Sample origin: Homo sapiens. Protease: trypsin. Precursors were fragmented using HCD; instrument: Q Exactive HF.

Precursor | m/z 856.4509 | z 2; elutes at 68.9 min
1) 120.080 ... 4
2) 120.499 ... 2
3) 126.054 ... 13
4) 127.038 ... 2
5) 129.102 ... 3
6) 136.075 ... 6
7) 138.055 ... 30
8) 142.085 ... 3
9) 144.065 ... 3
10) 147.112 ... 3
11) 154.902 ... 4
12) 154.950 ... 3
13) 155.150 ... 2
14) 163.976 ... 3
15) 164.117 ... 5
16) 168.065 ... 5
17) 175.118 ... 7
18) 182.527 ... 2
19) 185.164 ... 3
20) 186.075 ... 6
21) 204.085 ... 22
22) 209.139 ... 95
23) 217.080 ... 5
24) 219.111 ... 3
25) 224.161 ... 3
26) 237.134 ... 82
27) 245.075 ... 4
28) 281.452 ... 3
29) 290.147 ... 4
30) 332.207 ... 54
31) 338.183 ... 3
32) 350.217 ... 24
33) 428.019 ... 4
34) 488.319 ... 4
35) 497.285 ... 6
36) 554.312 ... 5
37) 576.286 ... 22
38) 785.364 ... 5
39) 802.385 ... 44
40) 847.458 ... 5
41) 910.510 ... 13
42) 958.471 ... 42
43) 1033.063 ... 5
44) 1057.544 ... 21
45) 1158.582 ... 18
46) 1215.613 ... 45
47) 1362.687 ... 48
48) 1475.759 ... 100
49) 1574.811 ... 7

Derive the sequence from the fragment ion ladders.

With a charge of 2+, the precursor at m/z 856.4509 amounts to 1710.887 Da as a neutral molecule.

y series, reading in from the C-terminus, initial value water plus a proton (19.018):
y1 175.118: +156.100 = R
y2 338.183: +163.065 = Y
y4 576.286: +238.103 = a gap, perhaps H + T
y6 802.385: +226.099 = a gap, perhaps E + P
y(n) 958.471: +156.086 = a gap, perhaps R, or G + V
y(n) 1057.544: +99.073 = V
y(n) 1158.582: +101.038 = T
y(n) 1215.613: +57.031 = G
y(n) 1362.687: +147.074 = F
y(n) 1475.759: +113.072 = L/I
y(n) 1574.811: +99.052 = V
Subtract the last y ion from the whole peptide (MH+): 137.08 = H

b ladder from the N-terminus, baseline proton = 1.007:
b2 237.134: +236.127 = a gap, perhaps H + V
b3 350.217: +113.083 = L/I
b4 497.285: +147.068 = F
b5 554.312: +57.027 = G
b(n) 910.510: +356.198 = a gap (residues unknown)

The steps fix HVLFGTV[156.086][226.099][238.103]YR, where a mass stands for residues that they leave open. Any L could be I.

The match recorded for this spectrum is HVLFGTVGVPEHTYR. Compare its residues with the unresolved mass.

- GV: calculated 156.090, observed 156.086
- PE: calculated 226.095, observed 226.099
- HT: calculated 238.107, observed 238.103
Its calculated mass is 1710.884 Da, and the precursor gives 1710.887.

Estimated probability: 99%
Peak annotations:
y1	175.118
y2	338.183
y4	576.286
y6	802.385
y8	958.471
y9	1057.544
y10	1158.582
y11	1215.613
y12	1362.687
y13	1475.759
y14	1574.811
b2	237.134
b3	350.217
b4	497.285
b5	554.312
b9	910.510
y6-17	785.364
b3-18	332.207
a2	209.139
precursor-18^2+	847.458
imm. F	120.080
imm. Y	136.075